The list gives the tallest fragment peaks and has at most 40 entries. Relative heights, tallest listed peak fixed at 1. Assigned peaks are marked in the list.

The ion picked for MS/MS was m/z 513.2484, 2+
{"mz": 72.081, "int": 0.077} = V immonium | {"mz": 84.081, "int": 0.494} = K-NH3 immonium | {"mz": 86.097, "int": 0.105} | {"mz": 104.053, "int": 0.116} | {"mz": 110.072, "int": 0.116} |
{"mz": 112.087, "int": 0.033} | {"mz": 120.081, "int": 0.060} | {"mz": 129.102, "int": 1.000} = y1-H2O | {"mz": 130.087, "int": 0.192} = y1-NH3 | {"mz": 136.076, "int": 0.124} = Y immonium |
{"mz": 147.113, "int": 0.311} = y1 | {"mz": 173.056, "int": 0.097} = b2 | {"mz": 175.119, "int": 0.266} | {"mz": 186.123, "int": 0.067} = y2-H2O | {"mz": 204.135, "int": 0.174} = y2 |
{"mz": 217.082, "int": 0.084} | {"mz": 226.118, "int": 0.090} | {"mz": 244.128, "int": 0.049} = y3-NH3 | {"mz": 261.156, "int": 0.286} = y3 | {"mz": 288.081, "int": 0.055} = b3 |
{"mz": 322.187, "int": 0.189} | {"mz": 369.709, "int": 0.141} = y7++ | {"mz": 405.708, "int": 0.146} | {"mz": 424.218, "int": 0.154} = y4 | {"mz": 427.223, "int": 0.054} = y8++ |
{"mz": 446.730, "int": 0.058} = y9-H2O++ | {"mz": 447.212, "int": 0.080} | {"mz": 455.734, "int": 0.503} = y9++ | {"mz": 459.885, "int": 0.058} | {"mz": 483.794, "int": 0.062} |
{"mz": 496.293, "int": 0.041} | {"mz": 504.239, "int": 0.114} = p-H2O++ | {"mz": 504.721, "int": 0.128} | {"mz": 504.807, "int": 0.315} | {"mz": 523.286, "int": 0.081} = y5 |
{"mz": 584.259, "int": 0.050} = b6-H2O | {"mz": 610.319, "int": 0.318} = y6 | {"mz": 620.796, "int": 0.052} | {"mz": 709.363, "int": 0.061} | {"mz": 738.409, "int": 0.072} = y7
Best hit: DGDKSVYGGK 0.99
Mods: none; Elemental formula: C43H68N12O17; Theoretical neutral mass: 1024.4825 Da; Error: -0.3 ppm; Cleavages seen: 9 of 9; Stretches of unproven order: none

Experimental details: The digesting enzyme was trypsin.